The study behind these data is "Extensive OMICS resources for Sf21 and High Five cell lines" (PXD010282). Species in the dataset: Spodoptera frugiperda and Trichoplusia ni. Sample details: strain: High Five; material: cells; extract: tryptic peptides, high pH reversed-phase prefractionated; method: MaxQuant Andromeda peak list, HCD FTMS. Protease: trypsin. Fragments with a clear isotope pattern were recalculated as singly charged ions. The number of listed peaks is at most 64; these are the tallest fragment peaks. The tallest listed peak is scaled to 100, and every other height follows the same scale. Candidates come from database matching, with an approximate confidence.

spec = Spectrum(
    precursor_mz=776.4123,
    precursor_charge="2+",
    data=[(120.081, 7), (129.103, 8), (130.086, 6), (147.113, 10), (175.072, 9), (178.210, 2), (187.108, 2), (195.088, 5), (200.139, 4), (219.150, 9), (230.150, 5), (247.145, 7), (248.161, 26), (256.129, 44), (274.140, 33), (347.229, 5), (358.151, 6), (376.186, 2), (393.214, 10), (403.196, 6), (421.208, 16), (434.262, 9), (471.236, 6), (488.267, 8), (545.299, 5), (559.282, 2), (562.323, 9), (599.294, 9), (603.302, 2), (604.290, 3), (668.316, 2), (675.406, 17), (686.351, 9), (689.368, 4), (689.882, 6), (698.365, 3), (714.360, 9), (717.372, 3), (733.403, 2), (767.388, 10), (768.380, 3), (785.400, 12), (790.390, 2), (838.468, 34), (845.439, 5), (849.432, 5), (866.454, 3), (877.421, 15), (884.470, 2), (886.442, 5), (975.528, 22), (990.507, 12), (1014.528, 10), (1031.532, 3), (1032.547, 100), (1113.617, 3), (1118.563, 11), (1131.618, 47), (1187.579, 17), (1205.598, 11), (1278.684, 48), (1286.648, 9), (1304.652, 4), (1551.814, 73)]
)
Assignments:
* 147.113 = y1+ +K
* 248.161 = y2+ +T
* 347.229 = y3+ +V
* 434.262 = y4+ +S
* 562.323 = y5+ +Q
* 675.406 = y6+ +L
* 838.468 = y7+ +Y
* 975.528 = y8+ +H
* 488.267 = y8++
* 1032.547 = y9+ +G
* 1131.618 = y10+ +V
* 1278.684 = y11+ +F
* 175.072 = b2+ +SS
* 274.140 = b3+ +V
* 421.208 = b4+ +F
* 714.360 = b7+ +VGH
* 877.421 = b8+ +Y
* 990.507 = b9+ +L
* 1118.563 = b10+ +Q
* 1205.598 = b11+ +S
* 603.302 = b11++
* 129.103 = y1-H2O+
* 130.086 = y1-NH3+
* 230.150 = y2-H2O+
* 545.299 = y5-NH3+
* 256.129 = b3-H2O+
* 403.196 = b4-H2O+
* 1187.579 = b11-H2O+
* 1286.648 = b12-H2O+
* 393.214 = a4+
* 849.432 = a8+
* 1551.814 = prec+
* 187.108 = internal SV
* 195.088 = internal GH
* 219.150 = internal VF-CO
* 247.145 = internal VF
* 358.151 = internal GHY
* 471.236 = internal GHYL
* 120.081 = imm(F)
Assignment: SSVFVGHYLQSVTK (0.99)
Mods: none; Calculated mass: 1550.8093 Da; Precursor error: +0.5 ppm; Share of listed intensity explained: 86%; Backbone bonds with an ion: 12 of 13; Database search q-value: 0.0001; From protein: Mitochondrial import receptor subunit TOM40 homolog 1 (LOC113497931, A0A7E5VZ30); Location: 165-178; Stretches of unproven order: none